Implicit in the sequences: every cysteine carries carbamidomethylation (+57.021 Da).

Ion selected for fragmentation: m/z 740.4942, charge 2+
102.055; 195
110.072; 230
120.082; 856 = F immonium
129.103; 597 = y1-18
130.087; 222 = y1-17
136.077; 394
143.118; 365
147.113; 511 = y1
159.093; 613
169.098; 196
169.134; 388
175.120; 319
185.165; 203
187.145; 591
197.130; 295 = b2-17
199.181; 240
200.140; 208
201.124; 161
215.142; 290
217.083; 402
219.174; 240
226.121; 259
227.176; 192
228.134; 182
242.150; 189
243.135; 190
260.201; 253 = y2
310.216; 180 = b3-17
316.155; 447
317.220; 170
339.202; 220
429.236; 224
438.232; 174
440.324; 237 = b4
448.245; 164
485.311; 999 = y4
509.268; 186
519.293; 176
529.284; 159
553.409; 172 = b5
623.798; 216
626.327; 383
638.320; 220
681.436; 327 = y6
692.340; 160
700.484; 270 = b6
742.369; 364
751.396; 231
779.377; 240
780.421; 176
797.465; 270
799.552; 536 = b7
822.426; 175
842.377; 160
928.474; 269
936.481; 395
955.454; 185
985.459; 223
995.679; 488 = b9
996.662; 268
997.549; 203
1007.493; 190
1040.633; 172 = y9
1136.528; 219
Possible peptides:
#1 K(me)AIIIFVPVPQLK - 90%
Modified residues: methylation on K1 | Monoisotopic mass: 1478.9589 Da | Precursor mass error: +10.1 ppm | Matched intensity: 33% | Backbone bonds with an ion: 7 of 12 | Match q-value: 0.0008 | Protein: Small ribosomal subunit protein eS7 (RPS7, P62081) | Precursor neutral mass: 1478.974 Da | Order not shown by the fragments: K1-I4, P8-V9, P10-Q11

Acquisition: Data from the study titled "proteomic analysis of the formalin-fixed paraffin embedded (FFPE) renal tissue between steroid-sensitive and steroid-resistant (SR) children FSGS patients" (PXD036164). Taxon: Homo sapiens. Pediatric focal segmental glomerulosclerosis patients were compared by steroid response to find proteins and pathways linked to steroid resistance. Formalin-fixed paraffin-embedded renal biopsies from steroid-sensitive and steroid-resistant patients were profiled by label-free LC-MS/MS proteomics. The sample: material: kidney biopsy, formalin-fixed paraffin-embedded; clinical group: focal segmental glomerulosclerosis (children). Digestion: trypsin. The instrument in this experiment was Q Exactive HF; ions were fragmented by HCD.